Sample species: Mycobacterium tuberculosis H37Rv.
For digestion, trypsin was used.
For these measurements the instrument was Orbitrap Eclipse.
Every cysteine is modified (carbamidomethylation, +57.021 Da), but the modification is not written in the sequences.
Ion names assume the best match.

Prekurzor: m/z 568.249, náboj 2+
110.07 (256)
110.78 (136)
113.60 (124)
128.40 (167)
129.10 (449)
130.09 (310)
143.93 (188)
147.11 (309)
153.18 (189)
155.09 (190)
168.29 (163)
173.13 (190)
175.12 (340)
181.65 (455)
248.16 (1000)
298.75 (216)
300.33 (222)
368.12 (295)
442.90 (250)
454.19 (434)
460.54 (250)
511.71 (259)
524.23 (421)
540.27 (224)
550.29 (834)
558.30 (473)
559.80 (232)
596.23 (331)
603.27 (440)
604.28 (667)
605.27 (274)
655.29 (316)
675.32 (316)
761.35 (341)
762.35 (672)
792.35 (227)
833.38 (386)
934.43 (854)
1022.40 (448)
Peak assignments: y2 at 248.16; y1-H2O at 129.10; y8 at 1022.40; y7 2+ at 454.19; b5 at 596.23; y5 at 655.29; y1-NH3 at 130.09; y1 at 147.11; DDH internal at 368.12; y8 2+ at 511.71; H immonium at 110.07; y6 at 792.35; y4 at 540.27
Best candidate: IDDHDYETK (prob. 99%)
Modifications: none; Calculated monoisotopic mass: 1134.4829 Da; Intensity explained: 35%; From protein: Translation initiation factor IF-3 (infC, P9WKJ9); Residues: 94-102; Species: Mycobacterium tuberculosis; Measured neutral mass: 1134.483 Da; Order taken from the database: Y6-E7